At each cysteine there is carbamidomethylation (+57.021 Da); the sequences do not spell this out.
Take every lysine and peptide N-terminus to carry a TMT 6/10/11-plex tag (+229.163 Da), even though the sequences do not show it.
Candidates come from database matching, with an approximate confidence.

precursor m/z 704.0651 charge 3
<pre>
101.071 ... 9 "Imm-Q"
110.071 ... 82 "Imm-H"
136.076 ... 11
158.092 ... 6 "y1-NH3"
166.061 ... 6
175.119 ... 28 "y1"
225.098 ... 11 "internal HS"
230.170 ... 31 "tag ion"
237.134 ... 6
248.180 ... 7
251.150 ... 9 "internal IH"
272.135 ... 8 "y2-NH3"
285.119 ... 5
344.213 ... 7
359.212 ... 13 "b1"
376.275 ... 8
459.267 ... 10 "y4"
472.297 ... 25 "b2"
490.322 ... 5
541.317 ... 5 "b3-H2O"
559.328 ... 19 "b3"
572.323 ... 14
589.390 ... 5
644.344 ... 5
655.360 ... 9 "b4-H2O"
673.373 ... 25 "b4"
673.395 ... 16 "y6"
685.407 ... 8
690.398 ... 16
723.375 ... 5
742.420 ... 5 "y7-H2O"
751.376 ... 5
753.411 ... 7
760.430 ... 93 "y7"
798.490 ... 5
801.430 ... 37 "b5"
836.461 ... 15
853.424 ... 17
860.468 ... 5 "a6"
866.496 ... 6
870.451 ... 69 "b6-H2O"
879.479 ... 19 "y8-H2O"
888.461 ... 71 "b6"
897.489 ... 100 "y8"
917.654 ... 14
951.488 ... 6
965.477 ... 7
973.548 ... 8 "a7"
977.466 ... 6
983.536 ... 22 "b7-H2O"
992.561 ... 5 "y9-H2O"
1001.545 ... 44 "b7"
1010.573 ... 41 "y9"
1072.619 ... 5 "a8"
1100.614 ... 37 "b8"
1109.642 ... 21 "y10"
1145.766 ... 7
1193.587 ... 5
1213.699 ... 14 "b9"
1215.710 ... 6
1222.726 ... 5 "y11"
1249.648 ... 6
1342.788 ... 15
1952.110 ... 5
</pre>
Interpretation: EISNQSLVIHSITGINR (very strong)
PTMs: only the fixed ones
Theoretical neutral mass: 2109.1745 Da
Precursor mass error: -0.5 ppm
Backbone bonds with an ion: 13 of 16
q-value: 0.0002
Neutral mass: 2109.173 Da
Order not shown by the fragments: I12-T13, G14-N16

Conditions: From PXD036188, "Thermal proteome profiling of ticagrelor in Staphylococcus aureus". The origin of the sample is Staphylococcus aureus. Conditions of this sample: tmt mix: ticagrelor doses and temperatures (2D thermal proteome profiling). The peptides result from digestion with trypsin. For these measurements the instrument was Q Exactive.